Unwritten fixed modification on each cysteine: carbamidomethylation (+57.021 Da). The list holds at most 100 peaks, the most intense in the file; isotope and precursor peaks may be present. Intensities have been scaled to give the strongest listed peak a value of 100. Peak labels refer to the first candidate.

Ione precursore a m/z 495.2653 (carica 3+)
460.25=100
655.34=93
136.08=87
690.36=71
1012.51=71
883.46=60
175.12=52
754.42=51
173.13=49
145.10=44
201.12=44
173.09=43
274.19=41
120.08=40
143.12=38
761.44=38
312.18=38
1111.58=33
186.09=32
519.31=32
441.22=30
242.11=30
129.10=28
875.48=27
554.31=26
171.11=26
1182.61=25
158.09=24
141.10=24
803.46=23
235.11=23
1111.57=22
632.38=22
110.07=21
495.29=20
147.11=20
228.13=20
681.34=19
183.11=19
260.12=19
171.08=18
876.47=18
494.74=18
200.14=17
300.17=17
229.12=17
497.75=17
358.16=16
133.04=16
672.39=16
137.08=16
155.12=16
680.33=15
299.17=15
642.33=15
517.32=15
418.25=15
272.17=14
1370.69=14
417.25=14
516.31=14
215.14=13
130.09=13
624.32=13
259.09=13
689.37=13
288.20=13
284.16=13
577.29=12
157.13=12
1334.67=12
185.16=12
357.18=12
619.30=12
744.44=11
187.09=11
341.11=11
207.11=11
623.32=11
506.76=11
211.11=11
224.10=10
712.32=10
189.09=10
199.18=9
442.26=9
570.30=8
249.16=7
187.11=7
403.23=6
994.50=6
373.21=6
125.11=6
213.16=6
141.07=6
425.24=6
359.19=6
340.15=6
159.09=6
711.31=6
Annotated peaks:
imm(H): 110.07
y1-NH3: 158.09
a2: 173.13
y1: 175.12
b2-H2O: 183.11
b2: 201.12
int(STA-H2O): 242.11
int(STA): 260.12
b3-H2O: 284.16
y2: 312.18
int(VEE-H2O): 340.15
int(VEE): 358.16
int(STAV): 359.19
b4: 373.21
y3: 441.22
y8-H2O++: 497.75
y8++: 506.76
y4: 554.31
y11++: 642.33
y5: 655.34
y6: 754.42
y7: 883.46
y8-H2O: 994.50
y8: 1012.51
y9: 1111.58
y10: 1182.61
y12: 1370.69
Call: LSTAVEEVTLEHR, firm
Mods: none
Chemical formula: C63H106N18O23
Monoisotopic mass: 1482.7678 Da
Precursor neutral mass: 1482.774 Da

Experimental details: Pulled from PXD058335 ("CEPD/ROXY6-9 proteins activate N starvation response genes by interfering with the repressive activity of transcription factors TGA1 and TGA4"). The sample originates from Arabidopsis thaliana. Sample conditions: strain: Col-0; material: root; treatment: biotin 150 µM, 1 h; extract: streptavidin pull-down of biotinylated proteins. Peptides were generated by digestion with trypsin. The measurements were made on Q Exactive HF. Where isotope peaks gave a fragment's charge, it was converted to its singly charged m/z.